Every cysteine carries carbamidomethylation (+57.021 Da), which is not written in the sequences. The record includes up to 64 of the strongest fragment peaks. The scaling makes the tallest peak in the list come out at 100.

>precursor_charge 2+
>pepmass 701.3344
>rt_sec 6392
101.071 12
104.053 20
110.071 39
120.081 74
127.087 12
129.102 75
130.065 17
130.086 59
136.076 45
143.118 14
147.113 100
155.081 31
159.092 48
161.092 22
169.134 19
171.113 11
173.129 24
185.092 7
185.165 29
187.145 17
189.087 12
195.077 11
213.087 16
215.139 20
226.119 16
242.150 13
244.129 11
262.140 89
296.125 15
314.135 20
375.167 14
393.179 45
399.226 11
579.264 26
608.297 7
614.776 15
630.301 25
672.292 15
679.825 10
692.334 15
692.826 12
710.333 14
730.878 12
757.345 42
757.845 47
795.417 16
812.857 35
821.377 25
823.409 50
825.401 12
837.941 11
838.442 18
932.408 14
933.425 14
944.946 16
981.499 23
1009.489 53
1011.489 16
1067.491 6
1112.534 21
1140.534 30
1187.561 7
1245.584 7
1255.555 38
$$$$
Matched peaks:
m/z 147.113: y1 +K
m/z 262.140: y2 +D
m/z 393.179: y3 +M
m/z 579.264: y4 +W
m/z 692.334: y5 +L
m/z 189.087: b2 +TS
m/z 710.333: b6
m/z 823.409: b7 +L
m/z 1009.489: b8 +W
m/z 1140.534: b9 +M
m/z 1255.555: b10 +D
m/z 129.102: y1-H2O
m/z 130.086: y1-NH3
m/z 244.129: y2-H2O
m/z 375.167: y3-H2O
m/z 161.092: a2
m/z 795.417: a7
m/z 981.499: a8
m/z 1112.534: a9
m/z 692.826: precursor-NH3²⁺
m/z 104.053: immonium M
m/z 120.081: immonium F
m/z 159.092: immonium W
ID: TSFSRMLWMDK (very high, 98%)
Mods: none
Chemical formula: C62H96N16O17S2
Error: -2.7 ppm
Intensity explained: 54%
Neutral mass: 1400.654 Da
Order not fixed by the main ion series: T1-S2, F3-M6

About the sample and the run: The sample was sourced from Homo sapiens. Recorded for this sample: method: Q Exactive, LC-MS/MS. Cleaved with trypsin. Frag. method: HCD.